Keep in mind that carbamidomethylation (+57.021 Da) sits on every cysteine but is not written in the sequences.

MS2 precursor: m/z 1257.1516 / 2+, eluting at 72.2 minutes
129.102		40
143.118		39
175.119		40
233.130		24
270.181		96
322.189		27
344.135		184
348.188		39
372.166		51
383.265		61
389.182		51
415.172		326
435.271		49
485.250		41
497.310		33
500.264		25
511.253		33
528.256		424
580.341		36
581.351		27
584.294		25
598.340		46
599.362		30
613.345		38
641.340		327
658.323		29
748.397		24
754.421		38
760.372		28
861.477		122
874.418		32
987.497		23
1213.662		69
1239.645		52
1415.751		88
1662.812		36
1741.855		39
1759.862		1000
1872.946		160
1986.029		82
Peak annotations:
175.12 → y1 +R
748.40 → y8
861.48 → y9 +L
1415.75 → y15
1662.81 → y17 +SC
1759.86 → y18 +P
1872.95 → y19 +I
1986.03 → y20 +L
344.14 → b2 +[+43.0058]-YH
415.17 → b3 +A
528.26 → b4 +L
641.34 → b5 +L
754.42 → b6 +I
1741.86 → y18-H2O
500.26 → a4
613.35 → a5
322.19 → internal HAL
435.27 → internal HALL
Candidate peptides:
* [+43.0058]-YHALLIPSCPGALTDLASSGSLAR	90%
Modifications: carbamylation on the N-terminus
Molecular formula: C109H177N31O35S
Calculated mass: 2512.2744 Da
Precursor mass error: +5.7 ppm
Share of listed intensity explained: 77%
Bonds covered: 10 of 23
Organism: Homo sapiens

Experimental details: Sample origin: Homo sapiens. The sample: clinical group: histologically normal; time: adult; material: natural killer cells; extract: basic reversed-phase peptide fractionation; method: basic reversed-phase fractionation, LTQ Orbitrap Elite; fraction: 11. Digestion protease: trypsin. Precursor fragmentation: HCD.